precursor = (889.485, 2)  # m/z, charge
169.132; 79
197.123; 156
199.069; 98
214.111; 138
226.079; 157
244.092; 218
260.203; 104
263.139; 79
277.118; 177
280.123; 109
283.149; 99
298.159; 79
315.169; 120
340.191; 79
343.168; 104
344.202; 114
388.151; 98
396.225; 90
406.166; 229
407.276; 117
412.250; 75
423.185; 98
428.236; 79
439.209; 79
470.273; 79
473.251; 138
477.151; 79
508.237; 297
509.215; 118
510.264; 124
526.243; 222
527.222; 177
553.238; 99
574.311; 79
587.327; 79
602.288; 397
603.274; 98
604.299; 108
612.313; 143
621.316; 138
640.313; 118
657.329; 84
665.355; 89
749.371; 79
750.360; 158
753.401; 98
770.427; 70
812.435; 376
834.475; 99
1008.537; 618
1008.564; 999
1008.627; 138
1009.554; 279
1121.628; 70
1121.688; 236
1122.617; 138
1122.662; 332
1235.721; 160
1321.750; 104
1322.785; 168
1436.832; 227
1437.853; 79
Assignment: ENVNSLLPVFEEFLK
Assignment confidence: 0.90
Formula: C83H128N18O25
Explained intensity: 24%
Cleavages seen: 9 of 14
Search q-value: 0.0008
Residues the ladder does not order: E1-N2, S5-L6, P8-V9, L14-K15
Peak identities:
ion	m/z
y2+	260.203
y3+	407.276
y5+	665.355
y6+	812.435
y8+	1008.537
y9+	1121.628
y11+	1321.750
b2+	244.092
b3+	343.168
b6+	657.329
b2-H2O+	226.079
b5-NH3+	527.222
a3+	315.169

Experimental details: Derived from Homo sapiens. Sample details: strain: 414C2 induced pluripotent stem cell line; material: cells. Digest: trypsin. Analysis was carried out on TripleTOF 5600.